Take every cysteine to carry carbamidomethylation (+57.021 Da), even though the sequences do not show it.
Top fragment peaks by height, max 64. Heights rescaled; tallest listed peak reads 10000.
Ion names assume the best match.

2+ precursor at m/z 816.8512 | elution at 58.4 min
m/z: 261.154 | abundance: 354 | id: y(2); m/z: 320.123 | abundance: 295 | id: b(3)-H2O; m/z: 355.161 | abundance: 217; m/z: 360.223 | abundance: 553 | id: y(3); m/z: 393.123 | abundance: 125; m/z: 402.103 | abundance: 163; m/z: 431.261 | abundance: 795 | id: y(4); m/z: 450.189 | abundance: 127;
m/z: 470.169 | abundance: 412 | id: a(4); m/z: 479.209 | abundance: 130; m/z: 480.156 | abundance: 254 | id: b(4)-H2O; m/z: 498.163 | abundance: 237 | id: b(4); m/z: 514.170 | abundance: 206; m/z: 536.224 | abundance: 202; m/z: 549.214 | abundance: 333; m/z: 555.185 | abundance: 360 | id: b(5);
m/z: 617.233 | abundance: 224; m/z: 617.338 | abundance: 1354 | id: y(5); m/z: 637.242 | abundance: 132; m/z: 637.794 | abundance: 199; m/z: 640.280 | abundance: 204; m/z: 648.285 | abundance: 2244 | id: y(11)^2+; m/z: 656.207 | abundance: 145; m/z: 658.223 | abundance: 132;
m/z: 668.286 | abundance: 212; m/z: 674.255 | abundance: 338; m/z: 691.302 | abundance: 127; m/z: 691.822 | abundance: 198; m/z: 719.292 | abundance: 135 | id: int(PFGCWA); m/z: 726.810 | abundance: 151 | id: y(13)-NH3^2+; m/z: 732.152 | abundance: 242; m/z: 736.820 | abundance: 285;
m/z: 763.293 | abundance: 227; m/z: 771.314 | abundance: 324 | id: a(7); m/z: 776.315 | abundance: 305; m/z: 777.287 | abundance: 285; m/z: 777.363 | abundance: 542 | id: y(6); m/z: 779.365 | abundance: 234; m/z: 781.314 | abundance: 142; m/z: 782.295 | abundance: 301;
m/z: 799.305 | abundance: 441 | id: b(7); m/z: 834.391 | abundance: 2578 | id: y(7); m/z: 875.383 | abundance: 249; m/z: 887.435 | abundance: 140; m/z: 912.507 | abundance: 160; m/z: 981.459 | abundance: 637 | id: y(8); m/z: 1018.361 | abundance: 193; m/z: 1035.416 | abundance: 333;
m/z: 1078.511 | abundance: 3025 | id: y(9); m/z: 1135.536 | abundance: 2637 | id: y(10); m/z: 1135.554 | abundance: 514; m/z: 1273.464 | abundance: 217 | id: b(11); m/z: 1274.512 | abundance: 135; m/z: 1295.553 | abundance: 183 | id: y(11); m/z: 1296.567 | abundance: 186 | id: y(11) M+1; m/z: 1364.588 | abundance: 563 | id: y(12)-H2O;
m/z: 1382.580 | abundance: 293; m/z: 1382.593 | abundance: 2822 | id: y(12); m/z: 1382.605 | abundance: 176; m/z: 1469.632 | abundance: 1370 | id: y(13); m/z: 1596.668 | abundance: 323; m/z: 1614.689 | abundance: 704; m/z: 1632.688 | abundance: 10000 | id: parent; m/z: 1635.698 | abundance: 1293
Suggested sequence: YSSCGPFGCWAVNK [99%]
Chemical formula: C72H101N19O21S2
Theoretical neutral mass: 1631.6861 Da
Bonds covered: 12 of 13

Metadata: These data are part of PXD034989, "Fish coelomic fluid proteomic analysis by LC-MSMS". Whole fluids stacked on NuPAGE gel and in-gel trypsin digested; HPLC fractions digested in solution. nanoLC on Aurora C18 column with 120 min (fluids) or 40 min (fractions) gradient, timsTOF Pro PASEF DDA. Digestion of the proteins employed trypsin. MS/MS acquired on timsTOF Pro.